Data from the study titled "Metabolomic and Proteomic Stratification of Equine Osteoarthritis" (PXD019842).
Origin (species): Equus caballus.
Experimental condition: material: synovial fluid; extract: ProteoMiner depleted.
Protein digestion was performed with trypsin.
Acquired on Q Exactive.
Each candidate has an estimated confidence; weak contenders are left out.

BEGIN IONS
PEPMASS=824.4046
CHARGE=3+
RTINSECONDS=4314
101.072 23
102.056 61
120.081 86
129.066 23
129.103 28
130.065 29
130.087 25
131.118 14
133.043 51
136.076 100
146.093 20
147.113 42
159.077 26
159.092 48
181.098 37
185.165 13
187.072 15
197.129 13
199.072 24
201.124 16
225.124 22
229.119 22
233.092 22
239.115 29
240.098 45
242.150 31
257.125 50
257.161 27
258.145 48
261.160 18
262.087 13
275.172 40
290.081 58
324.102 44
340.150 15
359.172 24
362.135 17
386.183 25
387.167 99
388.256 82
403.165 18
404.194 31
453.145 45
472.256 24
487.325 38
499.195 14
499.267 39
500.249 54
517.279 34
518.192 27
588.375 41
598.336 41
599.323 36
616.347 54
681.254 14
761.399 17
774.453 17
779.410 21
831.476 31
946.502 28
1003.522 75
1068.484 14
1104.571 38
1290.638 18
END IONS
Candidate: QQFLVYC[Carbamidomethyl]EIDATGN[Deamidated]GWTVLQK
How sure: 0.99
Elemental formula: C111H167N27O35S | Precursor error: +3.3 ppm | Taxon: Equus caballus | Neutral mass: 2470.192 Da | Residues whose order the peaks leave open: C7-E8, D10-A11
Fragment assignments: 136.076 imm Y, 387.167 b3-NH3, 120.081 imm F, 388.256 y3, 1003.522 y9, 102.056 imm E, 290.081 C[Carbamidomethyl]E internal, 500.249 b4-NH3, 616.347 b5, 133.043 imm C(cam), 257.125 b2, 159.092 imm W, 258.145 y2-NH3, 240.098 b2-NH3, 453.145 YC[Carbamidomethyl]E internal, 324.102 YC[Carbamidomethyl] internal, 147.113 y1, 598.336 b5-H2O, 588.375 y5, 275.172 y2, 499.267 b4-H2O, 1104.571 y10, 487.325 y4, 599.323 b5-NH3, 517.279 b4, 831.476 y7, 242.150 LQ internal, 404.194 b3, 239.115 b2-H2O, 129.103 y1-H2O, 946.502 y8, 518.192 C[Carbamidomethyl]EID internal, 257.161 y2-H2O, 159.077 TG internal, 386.183 b3-H2O, 130.087 y1-NH3, 101.072 a1, 229.119 ID internal, 779.410 b6, 1290.638 y12, 261.160 FL internal, 403.165 C[Carbamidomethyl]EI internal, 774.453 y6, 761.399 b6-H2O, 201.124 TV internal, 187.072 DA internal, 1068.484 b8, 262.087 C[Carbamidomethyl]E-CO internal